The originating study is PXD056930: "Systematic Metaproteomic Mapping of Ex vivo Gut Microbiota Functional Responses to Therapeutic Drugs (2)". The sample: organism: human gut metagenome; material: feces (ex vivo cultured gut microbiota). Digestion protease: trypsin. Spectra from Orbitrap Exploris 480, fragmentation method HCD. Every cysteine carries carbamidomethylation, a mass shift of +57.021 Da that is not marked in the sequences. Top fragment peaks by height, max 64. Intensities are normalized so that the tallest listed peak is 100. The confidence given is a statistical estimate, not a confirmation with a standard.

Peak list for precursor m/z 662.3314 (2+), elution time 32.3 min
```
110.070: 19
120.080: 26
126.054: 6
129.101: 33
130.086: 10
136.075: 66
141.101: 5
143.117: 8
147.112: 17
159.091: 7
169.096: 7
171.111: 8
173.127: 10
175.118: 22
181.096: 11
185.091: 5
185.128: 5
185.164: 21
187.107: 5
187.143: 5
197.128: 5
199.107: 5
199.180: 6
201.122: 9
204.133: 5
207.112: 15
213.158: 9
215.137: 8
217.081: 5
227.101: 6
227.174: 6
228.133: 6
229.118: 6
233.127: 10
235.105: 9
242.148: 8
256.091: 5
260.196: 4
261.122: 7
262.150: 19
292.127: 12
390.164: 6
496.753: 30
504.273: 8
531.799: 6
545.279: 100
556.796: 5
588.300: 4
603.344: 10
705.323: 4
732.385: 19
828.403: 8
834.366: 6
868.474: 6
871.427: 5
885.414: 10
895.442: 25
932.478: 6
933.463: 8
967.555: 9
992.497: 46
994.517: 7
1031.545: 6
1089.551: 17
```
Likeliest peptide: YAPPYEVIESR
Conf.: very strong
Could also be: none close
PTMs: none; Chemical formula: C61H90N14O19; Precursor mass error: -1.8 ppm; Share of listed intensity explained: 59%; Bond coverage: 9 of 10; Measured neutral mass: 1322.648 Da
Explained peaks:
m/z 136.075: imm. Y
m/z 141.101: AP-CO internal
m/z 169.096: AP internal
m/z 175.118: y1
m/z 185.164: VI-CO internal
m/z 201.122: EV-CO internal
m/z 207.112: a2
m/z 213.158: VI internal
m/z 217.081: ES internal
m/z 229.118: EV internal
m/z 233.127: PY-CO internal
m/z 235.105: b2
m/z 261.122: PY internal
m/z 262.150: y2
m/z 390.164: PYE internal
m/z 496.753: y8(2+)
m/z 504.273: y4
m/z 545.279: y9(2+)
m/z 603.344: y5
m/z 732.385: y6
m/z 895.442: y7
m/z 933.463: b8
m/z 992.497: y8
m/z 1089.551: y9